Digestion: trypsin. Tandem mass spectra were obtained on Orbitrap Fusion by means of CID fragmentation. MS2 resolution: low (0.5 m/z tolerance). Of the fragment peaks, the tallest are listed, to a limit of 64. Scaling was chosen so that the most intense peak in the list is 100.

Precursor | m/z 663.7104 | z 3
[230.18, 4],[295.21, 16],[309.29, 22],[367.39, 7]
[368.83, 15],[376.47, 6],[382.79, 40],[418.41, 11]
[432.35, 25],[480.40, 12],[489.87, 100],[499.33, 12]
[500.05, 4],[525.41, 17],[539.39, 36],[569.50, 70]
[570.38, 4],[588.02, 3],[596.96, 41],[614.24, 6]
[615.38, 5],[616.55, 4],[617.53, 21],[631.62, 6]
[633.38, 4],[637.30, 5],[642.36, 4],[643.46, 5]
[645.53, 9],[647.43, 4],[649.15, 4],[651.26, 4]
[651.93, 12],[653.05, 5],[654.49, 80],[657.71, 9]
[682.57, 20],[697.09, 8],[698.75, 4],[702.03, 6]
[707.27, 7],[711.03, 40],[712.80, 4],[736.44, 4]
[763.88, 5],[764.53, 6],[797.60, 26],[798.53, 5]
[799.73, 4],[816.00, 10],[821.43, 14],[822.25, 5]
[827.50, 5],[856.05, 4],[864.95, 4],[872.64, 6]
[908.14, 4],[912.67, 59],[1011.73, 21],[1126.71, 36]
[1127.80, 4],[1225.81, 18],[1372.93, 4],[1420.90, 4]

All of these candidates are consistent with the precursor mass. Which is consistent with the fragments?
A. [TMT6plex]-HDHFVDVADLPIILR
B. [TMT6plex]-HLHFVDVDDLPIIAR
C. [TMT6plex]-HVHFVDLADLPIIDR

Choice B, [TMT6plex]-HLHFVDVDDLPIIAR.

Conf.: confident
Explained peaks: 569.50 y5, 682.57 y6, 797.60 y7, 912.67 y8, 1011.73 y9, 1126.71 y10, 1225.81 y11, 1372.93 y12, 367.39 b1, 480.40 b2, 617.53 b3, 309.29 b3++, 764.53 b4, 382.79 b4++, 432.35 b5++, 489.87 b6++, 539.39 b7++, 596.96 b8++, 654.49 b9++, 1420.90 b10, 711.03 b10++, 816.00 b12++, 872.64 b13++, 908.14 b14++, 588.02 b8-H2O++, 645.53 b9-H2O++, 702.03 b10-H2O++, 570.38 y5 iso1, 798.53 y7 iso1, 1127.80 y10 iso1